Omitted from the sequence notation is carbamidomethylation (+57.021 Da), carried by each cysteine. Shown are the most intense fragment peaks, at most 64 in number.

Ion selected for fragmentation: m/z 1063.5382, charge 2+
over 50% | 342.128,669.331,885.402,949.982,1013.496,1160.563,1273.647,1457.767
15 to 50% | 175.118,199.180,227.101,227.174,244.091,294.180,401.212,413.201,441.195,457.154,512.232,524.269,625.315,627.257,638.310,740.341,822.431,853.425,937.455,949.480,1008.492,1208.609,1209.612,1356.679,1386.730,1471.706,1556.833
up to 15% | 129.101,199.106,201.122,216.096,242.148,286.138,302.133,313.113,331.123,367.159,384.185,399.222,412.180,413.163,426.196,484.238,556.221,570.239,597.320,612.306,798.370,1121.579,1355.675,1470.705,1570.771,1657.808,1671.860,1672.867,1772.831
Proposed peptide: IDPEDVALLFKSEGPNPER
ID confidence: 99%
Modified residues: none
Theoretical neutral mass: 2125.0691 Da
Precursor mass error: -3.4 ppm
Source protein: Cholesterol side-chain cleavage enzyme, mitochondrial (CYP11A1, P05108)
Location: 102-120
Measured neutral mass: 2125.062 Da
Residues the ladder does not order: I1-D2, P3-E4, V6-A7, P15-N16, P17-E18
Assigned peaks: y(1) at 175.118 | y(3) at 401.212 | y(5) at 612.306 | y(6) at 669.331 | y(7) at 798.370 | y(8) at 885.402 | y(9) at 1013.496 | y(10) at 1160.563 | y(11) at 1273.647 | y(12) at 1386.730 | y(14) at 1556.833 | y(15) at 1671.860 | y(17)^2 at 949.480 | b(5) at 570.239 | b(7) at 740.341 | b(8) at 853.425 | y(3)-NH3 at 384.185 | a(2) at 201.122 | int. PE-CO at 199.106 | int. LL-CO at 199.180 | int. PE at 227.101 | int. LL at 227.174 | int. DVA at 286.138 | int. DPE at 342.128 | int. DVAL at 399.222 | int. PEDV at 441.195 | int. DPED at 457.154 | int. PEDVA at 512.232 | int. PEDVAL at 625.315 | y(17)^2 isotope at 949.982 | y(15) isotope at 1672.867

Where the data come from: The material is from Homo sapiens. Sample conditions: clinical group: histologically normal; time: fetal; material: testis; extract: basic reversed-phase peptide fractionation; method: basic reversed-phase fractionation, LTQ Orbitrap Elite; fraction: 24. Fragmented using HCD.